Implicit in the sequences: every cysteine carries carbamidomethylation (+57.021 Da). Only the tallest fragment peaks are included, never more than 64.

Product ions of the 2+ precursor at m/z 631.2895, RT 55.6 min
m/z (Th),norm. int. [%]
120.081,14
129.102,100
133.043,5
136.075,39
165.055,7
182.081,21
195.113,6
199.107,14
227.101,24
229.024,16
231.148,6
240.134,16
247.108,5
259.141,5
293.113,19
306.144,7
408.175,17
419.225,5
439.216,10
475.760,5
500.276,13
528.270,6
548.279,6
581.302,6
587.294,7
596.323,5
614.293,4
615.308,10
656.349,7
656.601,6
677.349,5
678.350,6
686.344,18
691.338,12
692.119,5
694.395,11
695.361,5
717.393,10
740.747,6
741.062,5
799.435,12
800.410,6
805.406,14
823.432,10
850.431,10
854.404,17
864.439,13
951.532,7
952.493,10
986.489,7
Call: KNVADYYPEY
Reliability: probable
Mods: none
Backbone bonds with an ion: 4 of 9
Observed mass: 1260.564 Da
Stretches of unproven order: K1-D5, P8-E9
Marked peaks: 136.075 imm Y | 182.081 y1 | 293.113 y2-H2O | 408.175 y3 | 528.270 b5 | 691.338 b6 | 854.404 b7

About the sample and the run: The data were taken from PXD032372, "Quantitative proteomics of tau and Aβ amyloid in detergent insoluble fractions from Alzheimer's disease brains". The sample originates from Homo sapiens. Recorded for this sample: material: frontal cortex; clinical group: Alzheimer's disease. Cleavage enzyme: Lys-N. Peptides were fragmented with HCD and the spectra were recorded on Orbitrap Eclipse.